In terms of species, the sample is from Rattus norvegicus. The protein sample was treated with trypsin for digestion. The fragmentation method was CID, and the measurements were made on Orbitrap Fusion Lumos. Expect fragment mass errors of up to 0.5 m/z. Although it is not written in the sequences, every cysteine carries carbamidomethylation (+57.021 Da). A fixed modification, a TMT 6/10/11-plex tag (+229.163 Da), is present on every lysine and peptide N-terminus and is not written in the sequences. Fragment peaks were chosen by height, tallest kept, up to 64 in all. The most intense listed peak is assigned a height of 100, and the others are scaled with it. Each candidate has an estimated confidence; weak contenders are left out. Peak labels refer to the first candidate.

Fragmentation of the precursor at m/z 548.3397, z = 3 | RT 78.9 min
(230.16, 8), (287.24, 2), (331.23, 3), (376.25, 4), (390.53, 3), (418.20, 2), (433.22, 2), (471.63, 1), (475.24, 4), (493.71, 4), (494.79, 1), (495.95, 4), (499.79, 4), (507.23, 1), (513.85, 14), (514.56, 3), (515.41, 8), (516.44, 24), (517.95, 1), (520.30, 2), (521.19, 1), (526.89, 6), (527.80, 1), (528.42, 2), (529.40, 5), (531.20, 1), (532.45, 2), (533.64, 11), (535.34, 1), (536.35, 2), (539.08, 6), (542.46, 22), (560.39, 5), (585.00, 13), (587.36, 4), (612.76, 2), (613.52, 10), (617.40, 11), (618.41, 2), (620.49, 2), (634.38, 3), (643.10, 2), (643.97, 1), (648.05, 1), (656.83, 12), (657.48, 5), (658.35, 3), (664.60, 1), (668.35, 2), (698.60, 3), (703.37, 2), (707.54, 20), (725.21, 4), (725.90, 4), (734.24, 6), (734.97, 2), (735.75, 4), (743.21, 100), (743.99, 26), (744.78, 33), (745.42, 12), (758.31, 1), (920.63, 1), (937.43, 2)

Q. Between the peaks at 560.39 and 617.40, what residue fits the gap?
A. They sit 57.01 apart, and that matches glycine (G) (residue mass 57.02).

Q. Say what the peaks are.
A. 376.25 y(1) +K; 560.39 y(3) +PS; 617.40 y(4) +G; 585.00 y(7)^2+ +PPK; 613.52 y(8)^2+ +G; 656.83 y(9)^2+ +S; 331.23 b(1) +T; 418.20 b(2) +S; 475.24 b(3) +G; 513.85 b(6)^2+ +PPK; 634.38 b(9)^2+ +GPS; 618.41 y(4) 13C

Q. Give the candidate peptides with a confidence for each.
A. TSGPPKGPSK
Match probability: 99%

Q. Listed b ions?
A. b1, b2, b3, b6 and b9.

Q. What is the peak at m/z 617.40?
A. m/z: 617.40 | Ion: y(4) | Description: the last 4 residues (GPSK), charge 1+

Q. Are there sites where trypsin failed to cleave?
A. The sequence shows 1: after K6.

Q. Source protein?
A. Cysteine-rich protein 2 (Crip2, P36201), residues 103 to 112; it is shared, with other genes numbering 1.